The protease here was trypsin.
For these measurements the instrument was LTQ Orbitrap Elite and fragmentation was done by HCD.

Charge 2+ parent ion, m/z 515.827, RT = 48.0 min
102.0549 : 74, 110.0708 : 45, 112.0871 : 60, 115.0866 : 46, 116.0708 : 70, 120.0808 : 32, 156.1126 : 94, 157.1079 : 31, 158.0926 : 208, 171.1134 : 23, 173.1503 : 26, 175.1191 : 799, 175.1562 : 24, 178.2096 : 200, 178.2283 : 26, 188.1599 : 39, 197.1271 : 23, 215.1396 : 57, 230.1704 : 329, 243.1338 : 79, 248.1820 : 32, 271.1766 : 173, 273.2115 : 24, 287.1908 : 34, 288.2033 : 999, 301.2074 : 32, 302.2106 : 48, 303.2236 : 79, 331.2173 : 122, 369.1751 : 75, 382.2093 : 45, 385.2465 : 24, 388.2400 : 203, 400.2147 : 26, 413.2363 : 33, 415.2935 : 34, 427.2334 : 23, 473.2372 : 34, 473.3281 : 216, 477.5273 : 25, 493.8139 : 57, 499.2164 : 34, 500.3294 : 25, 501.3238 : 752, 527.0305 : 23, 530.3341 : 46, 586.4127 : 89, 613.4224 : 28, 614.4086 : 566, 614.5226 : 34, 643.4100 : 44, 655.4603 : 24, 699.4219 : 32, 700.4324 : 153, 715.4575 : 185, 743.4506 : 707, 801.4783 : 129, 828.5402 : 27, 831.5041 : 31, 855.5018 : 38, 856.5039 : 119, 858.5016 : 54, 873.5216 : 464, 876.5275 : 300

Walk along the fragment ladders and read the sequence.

Given a precursor m/z of 515.827 and a charge of 2+, the neutral mass equals 1029.639 Da.

y-ion series, C-terminus onward, starting at 19.018 (water plus a proton):
y1 175.1191: +156.1013 = R
y2 288.2033: +113.0842 = L/I
y4 530.3341: +242.1308 = tentatively E + L/I, order unknown
y5 643.4100: +113.0759 = L/I
y6 700.4324: +57.0224 = G
Last y ion to whole peptide (MH+): 330.21 = T with the terminal +229.16

b ions, from the N-terminus, starting at a proton (1.007):
b1 331.2173: +330.2100 = T with the terminal +229.16
b2 388.2400: +57.0227 = G
b3 501.3238: +113.0838 = L/I
b4 614.4086: +113.0848 = L/I
b5 743.4506: +129.0420 = E
End of the b ladder to MH+ - H2O: 269.19 = tentatively L/I + R, order unknown

Matched peptide: [+229.1629]-TGLLELR. Calculated mass: 1029.639 Da. The steps do not tell L from I, so the letters chosen there are not shown by the ladders.

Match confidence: 99%
Ions assigned: {"175.12": "y1", "288.20": "y2", "530.33": "y4", "643.41": "y5", "700.43": "y6", "331.22": "b1", "388.24": "b2", "501.32": "b3", "614.41": "b4", "743.45": "b5", "157.11": "y1-H2O", "158.09": "y1-NH3", "271.18": "y2-NH3", "303.22": "a1", "473.33": "a3", "586.41": "a4", "715.46": "a5", "171.11": "internal-GL", "215.14": "internal-LE-CO", "243.13": "internal-LE", "102.05": "imm. E", "112.09": "imm. R-NH3", "230.17": "tag ion"}